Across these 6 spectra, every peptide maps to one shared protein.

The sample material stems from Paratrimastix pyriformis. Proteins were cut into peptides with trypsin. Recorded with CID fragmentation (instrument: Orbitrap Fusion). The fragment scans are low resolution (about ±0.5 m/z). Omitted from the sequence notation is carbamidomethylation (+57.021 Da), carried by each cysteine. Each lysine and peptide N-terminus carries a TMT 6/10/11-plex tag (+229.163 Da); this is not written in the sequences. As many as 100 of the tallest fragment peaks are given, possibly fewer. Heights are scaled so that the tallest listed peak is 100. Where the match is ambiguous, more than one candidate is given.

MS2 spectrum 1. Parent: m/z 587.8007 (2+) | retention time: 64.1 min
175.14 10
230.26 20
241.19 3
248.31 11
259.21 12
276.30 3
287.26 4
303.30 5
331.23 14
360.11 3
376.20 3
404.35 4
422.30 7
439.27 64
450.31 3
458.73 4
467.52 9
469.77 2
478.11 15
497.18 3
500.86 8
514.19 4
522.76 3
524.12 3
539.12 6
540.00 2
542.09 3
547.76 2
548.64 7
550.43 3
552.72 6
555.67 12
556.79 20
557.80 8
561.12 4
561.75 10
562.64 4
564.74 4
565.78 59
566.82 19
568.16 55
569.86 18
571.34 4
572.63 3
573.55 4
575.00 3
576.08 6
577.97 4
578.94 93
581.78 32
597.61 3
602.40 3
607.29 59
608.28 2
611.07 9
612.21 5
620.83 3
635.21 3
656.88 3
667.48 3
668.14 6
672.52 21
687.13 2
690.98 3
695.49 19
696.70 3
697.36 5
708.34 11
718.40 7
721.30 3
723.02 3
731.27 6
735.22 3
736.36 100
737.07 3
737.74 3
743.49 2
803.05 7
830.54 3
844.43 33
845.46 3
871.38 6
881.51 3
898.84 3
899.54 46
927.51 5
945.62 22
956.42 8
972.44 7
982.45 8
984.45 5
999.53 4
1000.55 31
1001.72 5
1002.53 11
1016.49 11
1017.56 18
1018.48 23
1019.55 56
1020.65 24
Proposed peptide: TFEEYTR, 99%
What each peak is:
  175.14 y1
  259.21 y2-NH3
  276.30 y2
  303.30 a1
  331.23 b1
  439.27 y3
  450.31 a2
  478.11 b2
  568.16 y4
  578.94 precursor-H2O++
  607.29 b3
  608.28 b3 iso1
  697.36 y5
  718.40 b4-H2O
  736.36 b4
  844.43 y6
  845.46 y6 iso1
  881.51 b5-H2O
  899.54 b5
  982.45 b6-H2O
  1000.55 b6
  1001.72 b6 iso1

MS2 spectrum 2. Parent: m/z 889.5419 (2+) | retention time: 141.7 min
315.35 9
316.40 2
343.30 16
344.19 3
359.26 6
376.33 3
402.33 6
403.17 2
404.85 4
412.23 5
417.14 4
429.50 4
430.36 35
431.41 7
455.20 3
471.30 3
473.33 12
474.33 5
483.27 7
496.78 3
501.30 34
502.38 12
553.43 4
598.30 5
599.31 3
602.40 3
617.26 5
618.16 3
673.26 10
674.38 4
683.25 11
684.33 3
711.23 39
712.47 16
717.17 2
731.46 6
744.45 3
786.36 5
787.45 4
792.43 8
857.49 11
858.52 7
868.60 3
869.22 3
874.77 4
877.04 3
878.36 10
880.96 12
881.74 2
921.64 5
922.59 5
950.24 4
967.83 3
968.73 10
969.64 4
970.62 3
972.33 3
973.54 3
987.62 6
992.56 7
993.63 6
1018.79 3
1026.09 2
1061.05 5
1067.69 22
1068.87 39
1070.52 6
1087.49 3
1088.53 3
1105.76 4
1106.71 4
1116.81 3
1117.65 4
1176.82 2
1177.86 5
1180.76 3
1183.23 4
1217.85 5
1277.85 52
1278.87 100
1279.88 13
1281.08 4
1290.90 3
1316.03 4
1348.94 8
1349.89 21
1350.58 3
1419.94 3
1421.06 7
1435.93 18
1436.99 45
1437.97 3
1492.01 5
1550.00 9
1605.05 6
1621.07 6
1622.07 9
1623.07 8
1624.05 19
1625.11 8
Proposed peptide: LSAPLPLALANEAIR, 99%
What each peak is:
  315.35 a1
  343.30 b1
  359.26 y3
  402.33 a2
  412.23 b2-H2O
  430.36 b2
  431.41 b2 iso1
  471.30 y4-NH3
  473.33 a3
  483.27 b3-H2O
  501.30 b3
  502.38 b3 iso1
  602.40 y5
  673.26 y6
  674.38 y6 iso1
  857.49 y8
  858.52 y8 iso1
  921.64 b7
  1067.69 y10
  1105.76 b9
  1176.82 b10
  1180.76 y11
  1277.85 y12
  1290.90 b11
  1348.94 y13
  1419.94 b12
  1435.93 y14

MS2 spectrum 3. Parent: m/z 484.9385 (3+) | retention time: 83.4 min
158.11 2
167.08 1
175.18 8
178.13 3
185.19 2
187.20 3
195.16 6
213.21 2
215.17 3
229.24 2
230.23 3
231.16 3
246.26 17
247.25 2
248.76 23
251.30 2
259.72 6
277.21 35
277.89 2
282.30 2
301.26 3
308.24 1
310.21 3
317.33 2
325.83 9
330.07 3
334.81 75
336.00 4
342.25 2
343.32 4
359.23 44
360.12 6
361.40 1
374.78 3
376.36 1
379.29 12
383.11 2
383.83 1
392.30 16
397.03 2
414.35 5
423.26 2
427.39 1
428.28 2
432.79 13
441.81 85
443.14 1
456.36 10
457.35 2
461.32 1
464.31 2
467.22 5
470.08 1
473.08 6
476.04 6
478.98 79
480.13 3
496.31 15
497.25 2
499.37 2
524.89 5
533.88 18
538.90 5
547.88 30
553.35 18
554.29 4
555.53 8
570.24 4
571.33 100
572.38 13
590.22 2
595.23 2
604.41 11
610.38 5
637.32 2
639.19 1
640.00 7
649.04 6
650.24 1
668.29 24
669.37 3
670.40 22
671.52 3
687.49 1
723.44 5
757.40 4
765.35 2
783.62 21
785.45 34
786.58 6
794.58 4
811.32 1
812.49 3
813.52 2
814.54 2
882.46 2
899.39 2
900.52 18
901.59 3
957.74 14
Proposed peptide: LLDVDDGHLAR, 99%
What each peak is:
  175.18 y1
  246.26 y2
  248.76 y4++
  277.21 y5++
  325.83 y6-H2O++
  334.81 y6++
  342.25 y3-NH3
  343.32 b1
  359.23 y3
  360.12 y3 iso1
  392.30 y7++
  432.79 y8-H2O++
  441.81 y8++
  456.36 b2
  457.35 b2 iso1
  478.98 precursor-H2O+++
  496.31 y4
  497.25 y4 iso1
  547.88 b8++
  553.35 y5
  554.29 y5 iso1
  571.33 b3
  572.38 b3 iso1
  604.41 b9++
  640.00 b10++
  668.29 y6
  669.37 y6 iso1
  670.40 b4
  671.52 b4 iso1
  765.35 y7-H2O
  785.45 b5
  786.58 b5 iso1
  900.52 b6
  901.59 b6 iso1

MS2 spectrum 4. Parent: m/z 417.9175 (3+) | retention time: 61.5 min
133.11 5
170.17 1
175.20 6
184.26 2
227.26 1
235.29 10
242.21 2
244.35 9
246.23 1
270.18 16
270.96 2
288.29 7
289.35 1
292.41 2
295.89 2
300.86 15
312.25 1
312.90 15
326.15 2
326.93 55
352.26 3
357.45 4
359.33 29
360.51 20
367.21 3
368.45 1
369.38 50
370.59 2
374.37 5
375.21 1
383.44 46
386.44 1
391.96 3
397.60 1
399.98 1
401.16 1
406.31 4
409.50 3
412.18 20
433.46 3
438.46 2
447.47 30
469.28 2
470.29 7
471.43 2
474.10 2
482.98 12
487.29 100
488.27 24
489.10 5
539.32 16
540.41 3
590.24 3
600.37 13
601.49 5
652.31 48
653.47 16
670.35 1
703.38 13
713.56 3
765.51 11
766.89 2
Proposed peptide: HGDLIQAIR, 99%
What each peak is:
  175.20 y1
  244.35 y4++
  270.18 b3++ or y2-H2O
  288.29 y2
  300.86 y5++
  326.93 b4++
  357.45 y6++
  359.33 y3
  367.21 b1
  374.37 b5-H2O++
  383.44 b5++
  412.18 precursor-H2O+++
  447.47 b6++
  470.29 y4-NH3
  471.43 y4-NH3 iso1
  482.98 b7++
  487.29 y4
  488.27 y4 iso1
  539.32 b3 or b8++
  600.37 y5
  601.49 y5 iso1
  652.31 b4
  653.47 b4 iso1
  713.56 y6
  765.51 b5

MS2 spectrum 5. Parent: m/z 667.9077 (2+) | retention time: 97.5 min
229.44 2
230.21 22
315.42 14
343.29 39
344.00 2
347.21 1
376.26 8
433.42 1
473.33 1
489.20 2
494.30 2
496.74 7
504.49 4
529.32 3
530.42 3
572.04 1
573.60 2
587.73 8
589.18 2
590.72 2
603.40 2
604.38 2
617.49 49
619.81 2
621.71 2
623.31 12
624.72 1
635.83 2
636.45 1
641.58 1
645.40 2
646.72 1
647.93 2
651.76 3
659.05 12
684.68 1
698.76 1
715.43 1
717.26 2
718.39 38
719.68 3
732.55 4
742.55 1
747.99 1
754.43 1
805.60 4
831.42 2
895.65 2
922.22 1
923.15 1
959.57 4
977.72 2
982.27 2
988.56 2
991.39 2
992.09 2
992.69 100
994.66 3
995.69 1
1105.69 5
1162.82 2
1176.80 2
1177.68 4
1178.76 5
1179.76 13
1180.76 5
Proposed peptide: LPYDLQK, 99%
What each peak is:
  315.42 a1
  343.29 b1
  376.26 y1
  496.74 y6++
  504.49 y2
  603.40 b3
  617.49 y3
  659.05 precursor-H2O++
  718.39 b4
  732.55 y4
  831.42 b5
  895.65 y5
  959.57 b6
  992.69 y6

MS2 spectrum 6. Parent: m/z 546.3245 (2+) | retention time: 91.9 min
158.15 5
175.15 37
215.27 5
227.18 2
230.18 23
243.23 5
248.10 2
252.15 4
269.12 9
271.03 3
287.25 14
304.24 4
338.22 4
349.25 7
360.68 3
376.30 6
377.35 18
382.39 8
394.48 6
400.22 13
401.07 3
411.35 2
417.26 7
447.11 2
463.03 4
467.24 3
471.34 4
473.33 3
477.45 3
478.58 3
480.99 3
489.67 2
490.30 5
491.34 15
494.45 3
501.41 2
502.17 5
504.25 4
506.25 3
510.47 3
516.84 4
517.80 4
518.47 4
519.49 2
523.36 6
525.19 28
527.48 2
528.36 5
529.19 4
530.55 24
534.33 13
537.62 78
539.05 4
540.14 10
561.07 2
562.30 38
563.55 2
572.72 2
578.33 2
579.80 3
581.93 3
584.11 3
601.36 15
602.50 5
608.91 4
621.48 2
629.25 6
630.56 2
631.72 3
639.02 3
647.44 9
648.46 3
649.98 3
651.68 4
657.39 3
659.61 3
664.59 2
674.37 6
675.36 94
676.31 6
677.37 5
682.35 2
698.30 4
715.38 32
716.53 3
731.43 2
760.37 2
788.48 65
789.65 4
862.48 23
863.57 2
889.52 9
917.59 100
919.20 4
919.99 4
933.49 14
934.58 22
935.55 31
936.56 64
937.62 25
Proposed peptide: FNAILER, 99%
What each peak is:
  158.15 y1-NH3
  175.15 y1
  287.25 y2-NH3
  304.24 y2
  377.35 b1
  400.22 y3-NH3
  401.07 y3-NH3 iso1
  417.26 y3
  473.33 b2-H2O
  491.34 b2
  534.33 a3
  537.62 precursor-H2O++
  562.30 b3
  601.36 y5
  602.50 y5 iso1
  647.44 a4
  657.39 b4-H2O
  675.36 b4
  676.31 b4 iso1
  715.38 y6
  716.53 y6 iso1
  788.48 b5
  789.65 b5 iso1
  889.52 a6
  917.59 b6

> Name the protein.
E3 ubiquitin-protein ligase (PAPYR_5673, A0ABQ8UGX6).